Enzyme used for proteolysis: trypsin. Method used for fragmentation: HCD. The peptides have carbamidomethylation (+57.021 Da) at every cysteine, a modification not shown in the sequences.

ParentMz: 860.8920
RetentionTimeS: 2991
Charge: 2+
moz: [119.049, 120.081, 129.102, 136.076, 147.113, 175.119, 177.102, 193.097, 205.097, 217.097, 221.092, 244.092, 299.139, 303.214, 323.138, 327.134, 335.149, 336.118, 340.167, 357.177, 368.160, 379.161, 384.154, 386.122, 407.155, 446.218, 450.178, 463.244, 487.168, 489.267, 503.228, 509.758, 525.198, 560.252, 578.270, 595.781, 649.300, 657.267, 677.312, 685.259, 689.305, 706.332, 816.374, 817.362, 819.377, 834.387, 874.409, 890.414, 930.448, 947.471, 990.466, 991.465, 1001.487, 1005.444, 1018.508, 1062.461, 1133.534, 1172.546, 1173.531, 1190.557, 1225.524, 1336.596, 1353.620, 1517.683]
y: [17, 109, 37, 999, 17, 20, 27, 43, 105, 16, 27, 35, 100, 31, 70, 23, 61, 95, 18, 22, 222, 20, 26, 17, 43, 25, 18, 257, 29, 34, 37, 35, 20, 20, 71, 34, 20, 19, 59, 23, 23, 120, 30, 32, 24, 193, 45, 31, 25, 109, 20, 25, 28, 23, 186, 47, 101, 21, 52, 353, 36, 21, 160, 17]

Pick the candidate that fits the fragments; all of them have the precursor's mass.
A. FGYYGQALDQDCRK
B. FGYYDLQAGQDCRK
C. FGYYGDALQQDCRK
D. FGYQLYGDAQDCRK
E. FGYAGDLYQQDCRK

Answer: C

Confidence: 0.99
Identified fragments: 147.113 y1, 303.214 y2, 463.244 y3, 578.270 y4, 706.332 y5, 834.387 y6, 947.471 y7, 1018.508 y8, 509.758 y8++, 1133.534 y9, 1190.557 y10, 595.781 y10++, 1353.620 y11, 677.312 y11++, 205.097 b2, 368.160 b3, 129.102 y1-H2O, 446.218 y3-NH3, 689.305 y5-NH3, 816.374 y6-H2O, 817.362 y6-NH3, 930.448 y7-NH3, 1001.487 y8-NH3, 1172.546 y10-H2O, 1173.531 y10-NH3, 1336.596 y11-NH3, 685.259 b6-H2O, 177.102 a2, 340.167 a3, 193.097 int(GY-CO), 221.092 int(GY), 244.092 int(QD), 299.139 int(YY-CO), 327.134 int(YY), 336.118 int(YGD), 357.177 int(GDAL), 384.154 int(GYY), 407.155 int(YGDA), 120.081 immonium F, 136.076 immonium Y